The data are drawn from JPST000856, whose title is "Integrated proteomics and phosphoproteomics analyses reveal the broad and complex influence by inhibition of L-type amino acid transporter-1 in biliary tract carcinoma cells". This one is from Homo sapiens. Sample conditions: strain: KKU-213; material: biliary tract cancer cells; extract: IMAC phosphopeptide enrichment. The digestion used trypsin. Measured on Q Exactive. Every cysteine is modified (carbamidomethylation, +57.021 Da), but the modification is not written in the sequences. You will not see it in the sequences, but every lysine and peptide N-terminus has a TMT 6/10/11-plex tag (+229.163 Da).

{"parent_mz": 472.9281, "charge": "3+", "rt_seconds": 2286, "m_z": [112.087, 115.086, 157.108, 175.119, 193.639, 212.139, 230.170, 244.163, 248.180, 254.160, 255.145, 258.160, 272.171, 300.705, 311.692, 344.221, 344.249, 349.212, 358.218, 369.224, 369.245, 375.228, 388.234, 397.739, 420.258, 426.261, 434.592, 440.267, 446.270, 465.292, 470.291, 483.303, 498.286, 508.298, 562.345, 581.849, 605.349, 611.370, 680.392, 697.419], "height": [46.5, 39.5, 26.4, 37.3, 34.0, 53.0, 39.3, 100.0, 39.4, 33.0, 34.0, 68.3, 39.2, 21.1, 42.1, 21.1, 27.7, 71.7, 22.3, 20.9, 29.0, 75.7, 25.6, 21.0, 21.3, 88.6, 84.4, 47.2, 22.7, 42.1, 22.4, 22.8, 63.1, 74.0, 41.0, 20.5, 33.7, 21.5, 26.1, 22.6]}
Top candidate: RELS[Phospho]PPRPR, probability 99%
PTMs: phosphorylation on S4; Error: +1.6 ppm; Intensity explained: 48%; Backbone bonds with an ion: 5 of 8; Source protein: Dual specificity protein phosphatase 9 (DUSP9, Q99956); Protein's organism: Homo sapiens; Observed mass: 1415.762 Da; Order taken from the database: L3-S4, P5-R7
Fragment assignments: 112.087 is imm. R-NH3 | 157.108 is y1-H2O | 175.119 is y1 | 193.639 is b1++ | 230.170 is cleaved tag | 254.160 is y2-H2O | 255.145 is y2-NH3 | 258.160 is b2++ | 272.171 is y2 | 311.692 is y5++ | 349.212 is b4-H3PO4++ | 397.739 is b5-H3PO4++ | 440.267 is prec-H3PO4+++ | 446.270 is b6-H3PO4++ | 498.286 is b2-NH3 | 508.298 is y4-NH3 | 605.349 is y5-NH3 | 611.370 is b3-NH3 | 697.419 is b4-H3PO4